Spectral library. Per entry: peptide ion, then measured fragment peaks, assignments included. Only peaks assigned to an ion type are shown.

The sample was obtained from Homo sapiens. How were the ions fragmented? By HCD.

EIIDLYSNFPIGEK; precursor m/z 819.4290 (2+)
102.055 5 a1
120.081 6 imm F
129.103 10 y1-H2O
136.076 8 imm Y
147.113 10 y1
183.149 6 int PI-CO
201.124 7 int ID-CO
211.144 8 int PI
215.139 97 a2
225.124 11 b2-H2O
229.119 33 int ID
243.134 47 b2
333.177 32 y3
338.208 13 b3-H2O
342.203 16 int IID
349.151 6 int SNF
392.182 6 int DLY
397.208 15 int PIGE
453.235 19 b4-H2O
471.246 25 b4
512.214 6 int YSNF
543.314 100 y5
690.382 18 y6
804.428 12 y7
891.460 38 y8
1054.521 29 y9
1167.601 10 y10
1282.634 15 y11
Conf.: very strong

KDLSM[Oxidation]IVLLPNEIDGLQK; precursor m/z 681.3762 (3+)
129.101 44 y1-H2O
130.086 8 y1-NH3
147.112 8 y1
184.108 6 int PN-CO
212.102 41 int PN
257.160 7 y2-H2O
258.144 28 y2-NH3
275.170 13 y2
286.136 8 int IDG
341.143 35 int PNE
357.211 6 b3
402.218 10 b7^2+
426.232 7 b4-H2O
445.275 77 y4
507.262 59 y9^2+
560.299 46 y5
569.251 7 int PNEID
591.278 30 b5
673.387 42 y6
704.358 71 b6
739.430 8 b7-CH4SO
802.423 30 y7
803.430 65 b7
852.517 9 b8-CH4SO
916.499 89 b8
965.597 10 b9-CH4SO
1013.517 100 y9
1029.592 33 b9
Conf.: very strong

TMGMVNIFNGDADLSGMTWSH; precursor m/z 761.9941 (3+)
110.071 34 imm H
120.080 56 imm F
156.076 100 y1
159.091 13 imm W
161.073 5 int MG-CO
172.071 14 int NG
173.128 3 int LS-CO
183.112 6 int LS-H2O
187.070 9 int DA
189.069 11 int MG
200.138 14 int NI-CO
201.122 38 int LS
205.099 36 a2
214.118 11 int VN
225.097 48 y2-H2O
228.134 11 int NI
229.117 4 int DL
233.093 24 b2
243.107 88 y2
262.116 22 a3
272.105 10 b3-H2O
287.097 11 int NGD
288.134 11 int TW
290.115 63 b3
298.138 4 int DLS-H2O
316.149 5 int DLS
320.108 4 int MGM
345.157 28 int MVN
375.201 5 int NIF
393.162 10 a4
402.179 11 int GMVN
403.144 12 b4-H2O
411.177 5 y3-H2O
421.157 13 b4
429.184 38 y3
434.166 16 int FNGD
502.212 12 b5-H2O
512.218 5 y4-H2O
520.224 11 b5
530.231 57 y4
616.256 11 b6-H2O
617.237 21 b6-NH3
634.263 10 b6
643.259 5 y5-H2O
661.271 23 y5
700.274 5 y6-H2O
718.293 82 y6
729.343 15 b7-H2O
730.320 22 b7-NH3
747.350 30 b7
787.319 15 y7-H2O
805.324 91 y7
877.395 3 b8-NH3
900.397 4 y8-H2O
918.408 18 y8
1033.440 16 y9
1104.481 4 y10
1180.500 5 b11
1366.571 16 b13
Conf.: very strong